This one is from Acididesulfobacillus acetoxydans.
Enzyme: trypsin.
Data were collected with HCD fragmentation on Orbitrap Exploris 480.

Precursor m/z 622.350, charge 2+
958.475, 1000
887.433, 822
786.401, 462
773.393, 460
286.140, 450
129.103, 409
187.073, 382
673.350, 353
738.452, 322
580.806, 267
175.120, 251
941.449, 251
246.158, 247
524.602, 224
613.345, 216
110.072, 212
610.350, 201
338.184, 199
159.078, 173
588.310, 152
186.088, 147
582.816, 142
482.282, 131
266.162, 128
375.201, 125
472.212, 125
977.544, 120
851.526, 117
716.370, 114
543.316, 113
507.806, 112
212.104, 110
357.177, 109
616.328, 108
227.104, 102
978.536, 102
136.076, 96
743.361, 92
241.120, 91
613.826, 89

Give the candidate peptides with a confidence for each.
GTAYIKQHGIR - 99%

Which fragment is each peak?
175.120 = y1 +R, 482.282 = y4 +HGI, 610.350 = y5 +Q, 738.452 = y6 +K, 851.526 = y7 +I, 507.806 = y8++ +Y, 543.316 = y9++ +A, 159.078 = b2 +GT, 212.104 = b3-H2O, 613.345 = p-H2O++, 613.826 = p-NH3++, 110.072 = imm(H), 136.076 = imm(Y)

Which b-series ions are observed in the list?
b2.